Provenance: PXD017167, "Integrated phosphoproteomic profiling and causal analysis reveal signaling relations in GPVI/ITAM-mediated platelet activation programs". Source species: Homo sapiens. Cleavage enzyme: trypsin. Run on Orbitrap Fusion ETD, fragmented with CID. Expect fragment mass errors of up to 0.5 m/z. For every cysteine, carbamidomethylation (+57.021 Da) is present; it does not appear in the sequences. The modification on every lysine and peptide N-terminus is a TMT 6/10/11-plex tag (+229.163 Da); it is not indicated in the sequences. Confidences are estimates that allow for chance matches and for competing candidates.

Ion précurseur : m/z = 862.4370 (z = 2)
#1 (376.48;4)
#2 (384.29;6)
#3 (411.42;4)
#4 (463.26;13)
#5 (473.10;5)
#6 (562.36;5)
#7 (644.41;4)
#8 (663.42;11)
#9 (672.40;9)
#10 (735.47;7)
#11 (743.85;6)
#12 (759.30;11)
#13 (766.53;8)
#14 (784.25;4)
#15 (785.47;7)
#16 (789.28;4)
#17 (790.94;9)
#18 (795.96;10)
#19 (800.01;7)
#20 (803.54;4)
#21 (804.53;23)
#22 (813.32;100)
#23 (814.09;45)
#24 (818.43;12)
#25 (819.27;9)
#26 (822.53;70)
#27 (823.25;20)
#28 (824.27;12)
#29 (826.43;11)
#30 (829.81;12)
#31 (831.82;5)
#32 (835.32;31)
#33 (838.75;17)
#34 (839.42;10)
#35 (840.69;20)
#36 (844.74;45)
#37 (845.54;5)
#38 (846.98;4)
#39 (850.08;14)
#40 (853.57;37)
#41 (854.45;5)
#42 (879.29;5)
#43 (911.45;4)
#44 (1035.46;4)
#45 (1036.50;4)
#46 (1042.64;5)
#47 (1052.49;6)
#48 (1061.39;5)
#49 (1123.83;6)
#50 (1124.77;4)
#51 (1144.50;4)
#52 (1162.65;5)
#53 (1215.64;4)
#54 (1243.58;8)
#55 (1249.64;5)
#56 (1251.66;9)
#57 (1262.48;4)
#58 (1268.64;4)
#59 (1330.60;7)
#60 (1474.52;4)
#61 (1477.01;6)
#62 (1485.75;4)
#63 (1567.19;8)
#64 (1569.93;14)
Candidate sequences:
1) Y[Phospho]QASTSNTVSK, 99%
Modifications: phosphorylation on Y1; Formula: C65[13C]8H121N16[15N]2O27P; Monoisotopic mass: 1722.8595 Da; Explained intensity: 18%; Backbone bonds with an ion: 6 of 10; Measured neutral mass: 1722.859 Da
Assignments:
#1 (376.48;4) ?
#2 (384.29;6) ?
#3 (411.42;4) ?
#4 (463.26;13) y2
#5 (473.10;5) b1
#6 (562.36;5) y3
#7 (644.41;4) a3
#8 (663.42;11) y4
#9 (672.40;9) b3
#10 (735.47;7) ?
#11 (743.85;6) ?
#12 (759.30;11) b4
#13 (766.53;8) ?
#14 (784.25;4) ?
#15 (785.47;7) ?
#16 (789.28;4) ?
#17 (790.94;9) ?
#18 (795.96;10) ?
#19 (800.01;7) ?
#20 (803.54;4) ?
#21 (804.53;23) ?
#22 (813.32;100) ?
#23 (814.09;45) ?
#24 (818.43;12) ?
#25 (819.27;9) ?
#26 (822.53;70) ?
#27 (823.25;20) ?
#28 (824.27;12) ?
#29 (826.43;11) ?
#30 (829.81;12) ?
#31 (831.82;5) ?
#32 (835.32;31) ?
#33 (838.75;17) ?
#34 (839.42;10) ?
#35 (840.69;20) ?
#36 (844.74;45) ?
#37 (845.54;5) ?
#38 (846.98;4) ?
#39 (850.08;14) ?
#40 (853.57;37) precursor-H2O++
#41 (854.45;5) ?
#42 (879.29;5) ?
#43 (911.45;4) ?
#44 (1035.46;4) y8-NH3
#45 (1036.50;4) ?
#46 (1042.64;5) ?
#47 (1052.49;6) y8
#48 (1061.39;5) b7
#49 (1123.83;6) ?
#50 (1124.77;4) ?
#51 (1144.50;4) b8-H2O
#52 (1162.65;5) ?
#53 (1215.64;4) ?
#54 (1243.58;8) b9-H2O
#55 (1249.64;5) ?
#56 (1251.66;9) y10
#57 (1262.48;4) ?
#58 (1268.64;4) ?
#59 (1330.60;7) b10-H2O
#60 (1474.52;4) ?
#61 (1477.01;6) ?
#62 (1485.75;4) ?
#63 (1567.19;8) ?
#64 (1569.93;14) ?